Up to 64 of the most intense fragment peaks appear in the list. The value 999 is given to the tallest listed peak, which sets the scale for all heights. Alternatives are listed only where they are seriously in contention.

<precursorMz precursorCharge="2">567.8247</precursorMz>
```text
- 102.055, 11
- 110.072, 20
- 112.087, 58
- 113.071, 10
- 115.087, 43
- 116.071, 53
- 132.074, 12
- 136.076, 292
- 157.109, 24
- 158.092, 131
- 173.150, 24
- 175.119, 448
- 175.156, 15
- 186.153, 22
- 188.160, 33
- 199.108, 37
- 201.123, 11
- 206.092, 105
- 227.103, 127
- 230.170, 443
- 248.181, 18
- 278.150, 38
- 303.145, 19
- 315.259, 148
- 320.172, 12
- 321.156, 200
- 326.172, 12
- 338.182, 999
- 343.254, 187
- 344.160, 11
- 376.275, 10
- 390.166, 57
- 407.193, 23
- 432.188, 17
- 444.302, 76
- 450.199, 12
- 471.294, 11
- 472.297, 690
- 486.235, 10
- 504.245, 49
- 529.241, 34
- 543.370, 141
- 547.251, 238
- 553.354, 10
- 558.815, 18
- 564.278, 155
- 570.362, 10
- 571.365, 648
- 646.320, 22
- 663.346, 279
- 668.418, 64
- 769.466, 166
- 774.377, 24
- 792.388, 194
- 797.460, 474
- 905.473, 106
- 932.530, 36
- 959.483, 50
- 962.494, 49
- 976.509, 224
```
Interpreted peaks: y2 338.182; b2 472.297; b3 571.365; b5 797.460; y1 175.119; cleaved tag 230.170; imm. Y 136.076; y5 663.346; y4-NH3 547.251; y2-NH3 321.156; y6 792.388; b1 343.254; a5 769.466; y4 564.278; a1 315.259; a3 543.370; y1-NH3 158.092; int PE 227.103; a2 444.302; b4 668.418; imm. R-NH3 112.087; int PEY 390.166; int PE-CO 199.108; y6-H2O 774.377; y1-H2O 157.109; y5-NH3 646.320; precursor-H2O(2+) 558.815; y3-NH3 450.199; y2-H2O 320.172; int EVP 326.172; imm. E 102.055; b3-H2O 553.354
Match: [TMT6plex]-IEVPEYR
Conf.: high, 90%
Formula: C49[13C]4H84N11[15N]O15
Calculated monoisotopic mass: 1133.6284 Da
Mass error: +5.7 ppm
Backbone bonds with an ion: 6 of 6
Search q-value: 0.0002
Precursor neutral mass: 1133.635 Da

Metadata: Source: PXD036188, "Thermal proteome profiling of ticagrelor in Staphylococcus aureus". Organism: Staphylococcus aureus. Sample conditions: tmt mix: ticagrelor doses and temperatures (2D thermal proteome profiling). Digestion: trypsin. Analysis was carried out on Q Exactive.